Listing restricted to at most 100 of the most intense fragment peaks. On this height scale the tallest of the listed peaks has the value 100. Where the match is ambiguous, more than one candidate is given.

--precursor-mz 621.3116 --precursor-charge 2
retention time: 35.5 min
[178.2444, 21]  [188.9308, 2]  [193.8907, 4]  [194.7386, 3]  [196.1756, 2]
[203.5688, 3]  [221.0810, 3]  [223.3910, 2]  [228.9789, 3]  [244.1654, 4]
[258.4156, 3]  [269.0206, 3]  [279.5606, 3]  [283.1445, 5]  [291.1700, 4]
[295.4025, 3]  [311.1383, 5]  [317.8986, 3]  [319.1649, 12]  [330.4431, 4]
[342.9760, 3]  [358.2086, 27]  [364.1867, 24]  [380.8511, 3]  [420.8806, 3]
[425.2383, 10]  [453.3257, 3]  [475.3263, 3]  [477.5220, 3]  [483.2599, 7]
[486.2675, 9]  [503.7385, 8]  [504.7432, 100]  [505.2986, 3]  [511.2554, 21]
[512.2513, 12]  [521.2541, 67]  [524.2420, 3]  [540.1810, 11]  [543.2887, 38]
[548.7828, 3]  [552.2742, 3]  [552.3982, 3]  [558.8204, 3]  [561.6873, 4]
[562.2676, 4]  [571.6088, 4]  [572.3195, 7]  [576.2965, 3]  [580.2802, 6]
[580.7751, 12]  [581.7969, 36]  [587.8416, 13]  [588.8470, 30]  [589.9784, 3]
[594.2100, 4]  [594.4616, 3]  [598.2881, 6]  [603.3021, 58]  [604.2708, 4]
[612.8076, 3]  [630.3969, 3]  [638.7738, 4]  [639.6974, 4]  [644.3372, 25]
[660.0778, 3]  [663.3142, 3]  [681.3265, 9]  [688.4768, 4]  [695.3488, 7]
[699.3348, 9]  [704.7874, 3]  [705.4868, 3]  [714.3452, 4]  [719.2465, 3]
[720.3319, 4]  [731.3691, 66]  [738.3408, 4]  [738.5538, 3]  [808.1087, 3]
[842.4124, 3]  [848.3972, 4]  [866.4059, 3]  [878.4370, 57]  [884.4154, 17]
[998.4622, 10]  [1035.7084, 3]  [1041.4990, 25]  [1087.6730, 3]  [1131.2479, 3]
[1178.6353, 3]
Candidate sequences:
1. SLYFSTGQNPK | very strong, 99%
Mods: none | Elemental formula: C56H84N14O18 | Theoretical neutral mass: 1240.6088 Da | Error: -0.1 ppm | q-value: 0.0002 | Source protein: Tetratricopeptide repeat protein 5 (TTC5, Q8N0Z6) | Neutral mass: 1240.609 Da
Ion assignments: y2 at 244.1654 | YF-CO internal at 283.1445 | YF internal at 311.1383 | y3 at 358.2086 | b3 at 364.1867 | a4 at 483.2599 | y4 at 486.2675 | b4 at 511.2554 | y9-H2O²⁺ at 512.2513 | y9²⁺ at 521.2541 | y5 at 543.2887 | b5-H2O at 580.2802 | b5 at 598.2881 | y6 at 644.3372 | b6-H2O at 681.3265 | b6 at 699.3348 | y7-NH3 at 714.3452 | y7 at 731.3691 | b7-H2O at 738.3408 | b8-H2O at 866.4059 | y8 at 878.4370 | b8 at 884.4154 | b9 at 998.4622 | y9 at 1041.4990

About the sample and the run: The origin of the sample is Homo sapiens. Immunopeptidome study searching for HLA class I ligands derived from upstream open reading frames (uORFs) in malignant and benign tissues to find tumor-associated antigens. This deposit holds only benign CD34-enriched hematopoietic progenitor cells from five donors, each measured in 3 to 5 technical replicate injections. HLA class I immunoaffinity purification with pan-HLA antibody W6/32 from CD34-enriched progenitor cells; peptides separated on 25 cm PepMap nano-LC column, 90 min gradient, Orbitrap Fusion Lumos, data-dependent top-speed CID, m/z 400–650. Sample details: material: CD34-enriched hematopoietic progenitor cells from mobilized blood; clinical group: benign (no hematological malignancy); extract: HLA class I peptides (W6/32 immunoaffinity); method: nano-LC-MS/MS, Orbitrap Fusion Lumos, CID, positive. No digest: the peptides were measured without adding a protease. Frag. method: CID.